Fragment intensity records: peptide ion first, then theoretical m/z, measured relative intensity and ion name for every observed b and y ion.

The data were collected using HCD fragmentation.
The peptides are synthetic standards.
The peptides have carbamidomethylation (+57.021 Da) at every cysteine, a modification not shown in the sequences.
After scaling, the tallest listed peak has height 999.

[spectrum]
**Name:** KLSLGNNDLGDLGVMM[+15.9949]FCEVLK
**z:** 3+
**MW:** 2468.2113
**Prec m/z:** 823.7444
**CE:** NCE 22
|MZ|rel_int|assignment|
|---:|---:|---:|
|147.1128|160|y1|
|260.1969|160|y2|
|359.2653|70|y3|
|442.3024|30|b4|
|471.7248|80|y7++|
|488.3079|80|y4|
|537.2451|400|y8++|
|564.2882|220|b11++|
|586.7792|120|y9++|
|615.2900|180|y10++|
|620.8303|150|b12++|
|648.3385|140|y5|
|649.3409|490|b13++|
|671.8320|140|y11++|
|698.8752|260|b14++|
|757.8562|40|y13++|
|764.3954|70|b15++|
|795.4069|340|y6|
|837.9131|70|b16++|
|842.4366|100|b8|
|911.4473|70|b17++|
|942.4423|410|y7|
|1012.5422|60|b10|
|1055.9839|70|b19++|
|1073.4828|999|y8|
|1105.5182|160|b20++|
|1127.5691|310|b11|
|1162.0602|60|b21++|
|1172.5513|180|y9|
|1229.5728|400|y10|
|1240.6532|220|b12|
|1297.6747|280|b13|
|1342.6567|50|y11|
|1396.7430|220|b14|
|1514.7052|50|y13|
|1527.7836|40|b15|

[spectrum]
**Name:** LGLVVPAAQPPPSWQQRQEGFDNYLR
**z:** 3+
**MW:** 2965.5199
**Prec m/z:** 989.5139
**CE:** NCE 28
|MZ|rel_int|assignment|
|---:|---:|---:|
|171.1128|14|b2|
|175.1190|43|y1|
|284.1969|171|b3|
|383.2653|228|b4|
|482.3337|57|b5|
|565.3093|128|y4|
|849.5193|14|b9|
|884.4261|29|y7|
|962.4584|14|y15++|
|1010.9849|43|y16++|
|1059.5112|500|y17++|
|1123.5405|43|y18++|
|1141.5272|14|y9|
|1159.0591|57|y19++|
|1194.5776|57|y20++|
|1243.1040|999|y21++|
|1292.6382|114|y22++|
|1342.1724|14|y23++|

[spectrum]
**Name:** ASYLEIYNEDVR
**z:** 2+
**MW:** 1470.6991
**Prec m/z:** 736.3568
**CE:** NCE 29
|MZ|rel_int|assignment|
|---:|---:|---:|
|159.0764|30|b2|
|175.1190|120|y1|
|274.1874|420|y2|
|322.1397|280|b3|
|389.2143|80|y3|
|435.2238|150|b4|
|518.2569|110|y4|
|519.2485|60|y8++|
|564.2664|190|b5|
|575.7906|40|y9++|
|632.2998|330|y5|
|677.3505|50|b6|
|795.3632|999|y6|
|840.4138|10|b7|
|908.4472|789|y7|
|1037.4899|999|y8|
|1150.5739|340|y9|
|1313.6372|50|y10|